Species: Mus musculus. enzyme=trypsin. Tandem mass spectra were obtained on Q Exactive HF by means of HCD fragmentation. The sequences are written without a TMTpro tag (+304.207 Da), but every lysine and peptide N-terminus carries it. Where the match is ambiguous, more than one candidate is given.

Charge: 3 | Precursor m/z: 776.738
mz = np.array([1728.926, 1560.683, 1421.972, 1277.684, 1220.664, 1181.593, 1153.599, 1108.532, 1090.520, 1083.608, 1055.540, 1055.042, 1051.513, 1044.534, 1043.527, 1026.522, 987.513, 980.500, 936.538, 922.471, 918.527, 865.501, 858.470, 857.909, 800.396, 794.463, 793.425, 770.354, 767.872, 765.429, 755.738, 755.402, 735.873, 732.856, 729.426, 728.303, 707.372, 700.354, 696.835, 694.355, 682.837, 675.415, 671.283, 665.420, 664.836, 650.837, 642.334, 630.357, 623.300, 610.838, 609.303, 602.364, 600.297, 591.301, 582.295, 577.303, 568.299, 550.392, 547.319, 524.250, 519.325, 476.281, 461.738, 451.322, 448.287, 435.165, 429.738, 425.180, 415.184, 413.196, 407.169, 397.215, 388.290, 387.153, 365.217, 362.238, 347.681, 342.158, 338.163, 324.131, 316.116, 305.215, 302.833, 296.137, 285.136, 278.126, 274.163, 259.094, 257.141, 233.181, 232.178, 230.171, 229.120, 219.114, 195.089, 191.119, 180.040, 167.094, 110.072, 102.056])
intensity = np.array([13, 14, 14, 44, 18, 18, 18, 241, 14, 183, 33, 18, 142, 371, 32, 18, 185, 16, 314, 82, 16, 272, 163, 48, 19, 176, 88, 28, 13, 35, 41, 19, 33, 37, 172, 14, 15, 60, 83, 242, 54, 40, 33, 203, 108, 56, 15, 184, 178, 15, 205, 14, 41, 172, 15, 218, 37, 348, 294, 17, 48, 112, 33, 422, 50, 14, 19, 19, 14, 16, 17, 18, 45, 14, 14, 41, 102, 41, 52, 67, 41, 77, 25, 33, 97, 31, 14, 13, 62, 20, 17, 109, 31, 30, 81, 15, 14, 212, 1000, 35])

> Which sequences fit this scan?
GNAM[+15.9949]VEEGHFAAEDVK
Posterior probability: 0.99

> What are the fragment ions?
451.322 y1
550.392 y2
665.420 y3
794.463 y4
865.501 y5
936.538 y6
1083.608 y7
1220.664 y8
610.838 y8²⁺
1277.684 y9
362.238 b1
476.281 b2
547.319 b3
694.355 b4
793.425 b5
922.471 b6
1051.513 b7
1108.532 b8
623.300 b9²⁺
696.835 b10²⁺
767.872 b12²⁺
918.527 y6-H2O
630.357 b4-CH4SO
729.426 b5-CH4SO
858.470 b6-CH4SO
987.513 b7-CH4SO
1044.534 b8-CH4SO
1090.520 b8-H2O
1181.593 b9-CH4SO
448.287 a2
519.325 a3
765.429 a5
755.402 precursor-CH4SO³⁺
167.094 GH-CO internal
191.119 FA-CO internal
195.089 GH internal
219.114 FA internal
229.120 VE internal
257.141 HF-CO internal
259.094 EE internal
285.136 HF internal
316.116 EEG internal
324.131 EGH internal
342.158 GHF internal
387.153 AAED internal
413.196 GHFA internal
415.184 VEEG internal
102.056 immonium E
110.072 immonium H
305.215 intact tag
755.738 precursor-CH4SO³⁺+i